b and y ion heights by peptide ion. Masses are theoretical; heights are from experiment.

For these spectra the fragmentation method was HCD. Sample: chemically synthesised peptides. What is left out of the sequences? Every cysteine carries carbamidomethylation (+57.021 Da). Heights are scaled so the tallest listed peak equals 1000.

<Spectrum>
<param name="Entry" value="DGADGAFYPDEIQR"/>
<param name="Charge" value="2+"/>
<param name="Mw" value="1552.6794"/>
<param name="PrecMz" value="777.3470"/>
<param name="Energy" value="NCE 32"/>
<x>173.056 175.119 244.093 303.178 359.120 416.141 416.262 487.178 545.304 634.247 660.331 757.384 797.310 920.447 1067.516 1138.553 1195.574 1310.601</x>
<I>170 70 220 40 110 50 70 100 220 50 50 1000 10 580 590 100 160 70</I>
<annotation>"b2" "y1" "b3" "y2" "b4" "b5" "y3" "b6" "y4" "b7" "y5" "y6" "b8" "y7" "y8" "y9" "y10" "y11"</annotation>
</Spectrum>

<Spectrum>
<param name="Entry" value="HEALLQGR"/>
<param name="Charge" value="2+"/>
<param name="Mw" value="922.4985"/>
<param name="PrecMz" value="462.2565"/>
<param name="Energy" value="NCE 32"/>
<x>175.119 232.140 267.109 338.146 360.199 451.230 473.283 564.314 586.367 657.404 786.447</x>
<I>70 40 480 80 70 60 130 30 180 1000 750</I>
<annotation>"y1" "y2" "b2" "b3" "y3" "b4" "y4" "b5" "y5" "y6" "y7"</annotation>
</Spectrum>

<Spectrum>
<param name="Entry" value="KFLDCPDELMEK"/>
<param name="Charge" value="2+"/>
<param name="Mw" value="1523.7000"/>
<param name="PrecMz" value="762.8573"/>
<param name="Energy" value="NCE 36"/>
<x>147.113 276.155 389.255 407.196 503.221 504.282 520.280 649.323 664.312 764.349 861.402 876.392 1005.435 1021.433 1118.519 1136.460 1249.544 1396.612</x>
<I>719 500 406 687 62 375 656 437 312 62 1000 312 687 625 469 406 593 187</I>
<annotation>"y1" "y2" "b3" "y3" "b8²⁺" "b4" "y4" "y5" "b5" "y6" "y7" "b7" "b8" "y8" "b9" "y9" "y10" "y11"</annotation>
</Spectrum>

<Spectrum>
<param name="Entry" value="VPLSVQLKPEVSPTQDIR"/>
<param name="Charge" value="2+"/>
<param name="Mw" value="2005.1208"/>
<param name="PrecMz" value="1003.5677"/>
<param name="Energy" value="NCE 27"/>
<x>288.203 397.245 496.313 624.372 729.389 737.456 816.421 848.965 865.551 954.033 1141.585 1269.680 1382.764 1510.822 1718.932</x>
<I>300 50 50 200 50 250 100 100 350 100 1000 250 100 100 100</I>
<annotation>"y2" "b4" "b5" "b6" "y6" "b7" "y7" "y15²⁺" "b8" "y17²⁺" "y10" "y11" "y12" "y13" "b16"</annotation>
</Spectrum>